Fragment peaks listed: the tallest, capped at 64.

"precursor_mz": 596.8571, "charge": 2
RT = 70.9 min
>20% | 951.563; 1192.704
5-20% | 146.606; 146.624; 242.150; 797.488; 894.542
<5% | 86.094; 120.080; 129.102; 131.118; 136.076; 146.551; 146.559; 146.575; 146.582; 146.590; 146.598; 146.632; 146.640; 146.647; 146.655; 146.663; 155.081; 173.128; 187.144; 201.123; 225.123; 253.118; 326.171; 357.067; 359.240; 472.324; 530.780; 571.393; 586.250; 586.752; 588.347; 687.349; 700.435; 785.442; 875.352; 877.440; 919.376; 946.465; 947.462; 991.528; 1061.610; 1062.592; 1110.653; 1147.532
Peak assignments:
ion	m/z
b2-17	225.123
b2	242.150
internal-PEV	326.171
y3	359.240
y4	472.324
y5	571.393
prec-17^2	588.347
y6	700.435
y7	797.488
y8	894.542
y9	951.563
b10	1061.610
y10-17	1062.592
prec	1192.704
Possible identities:
* IQGPPEVIRAL - 0.99
Chemical formula: C54H93N15O15
Calculated mass: 1191.6976 Da
Cleavages seen: 8 of 10
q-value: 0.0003
Taxon: Homo sapiens

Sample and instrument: The sample is from Homo sapiens. The sample: run type: fraction series; strain: SK-N-MC expressing HLA-A*02:01; material: cells; health: Ewing sarcoma; treatment: untreated; extract: HLA class I peptides (bb7.2 immunoprecipitation); fraction: 5. Digestion protocol: none (no protease). For these measurements the instrument was Orbitrap Fusion.